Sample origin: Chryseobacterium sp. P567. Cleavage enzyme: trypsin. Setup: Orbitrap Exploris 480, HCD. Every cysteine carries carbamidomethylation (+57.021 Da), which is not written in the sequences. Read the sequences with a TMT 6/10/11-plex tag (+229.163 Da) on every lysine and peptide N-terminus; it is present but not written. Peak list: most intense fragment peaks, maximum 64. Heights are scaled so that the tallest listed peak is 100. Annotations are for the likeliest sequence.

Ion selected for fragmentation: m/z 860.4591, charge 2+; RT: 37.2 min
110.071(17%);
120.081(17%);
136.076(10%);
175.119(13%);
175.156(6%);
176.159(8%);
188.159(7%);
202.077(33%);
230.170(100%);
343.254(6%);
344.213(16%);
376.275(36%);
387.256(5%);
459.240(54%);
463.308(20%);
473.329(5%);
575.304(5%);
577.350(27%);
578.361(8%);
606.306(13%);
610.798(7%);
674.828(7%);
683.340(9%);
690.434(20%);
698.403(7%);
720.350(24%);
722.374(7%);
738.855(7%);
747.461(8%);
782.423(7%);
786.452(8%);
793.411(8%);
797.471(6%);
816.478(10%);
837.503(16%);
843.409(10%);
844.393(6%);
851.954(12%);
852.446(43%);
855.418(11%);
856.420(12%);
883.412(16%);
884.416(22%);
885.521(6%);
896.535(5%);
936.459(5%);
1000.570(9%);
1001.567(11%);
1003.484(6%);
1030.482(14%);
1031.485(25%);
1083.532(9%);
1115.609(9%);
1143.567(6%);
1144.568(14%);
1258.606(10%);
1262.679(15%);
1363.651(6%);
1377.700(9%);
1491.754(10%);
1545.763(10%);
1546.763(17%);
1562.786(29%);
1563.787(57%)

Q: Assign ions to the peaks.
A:
* 376.275 = y1 +K
* 463.308 = y2 +S
* 577.350 = y3 +N
* 690.434 = y4 +L
* 837.503 = y5 +F
* 1000.570 = y6 +Y
* 344.213 = b1 +N
* 459.240 = b2 +D
* 606.306 = b3 +F
* 720.350 = b4 +N
* 883.412 = b5 +Y
* 1030.482 = b6 +F
* 1143.567 = b7 +L
* 855.418 = a5
* 120.081 = immonium F
* 136.076 = immonium Y
* 230.170 = whole tag
* 856.420 = a5 isotope
* 1001.567 = y6 isotope

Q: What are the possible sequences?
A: NDFNYFLNSK (firm, 99%)

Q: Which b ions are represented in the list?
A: b1, b2, b3, b4, b5, b6 and b7.

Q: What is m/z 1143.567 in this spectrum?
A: At m/z 1143.567: b7, corresponding to the first 7 residues (NDFNYFL), charge 1+.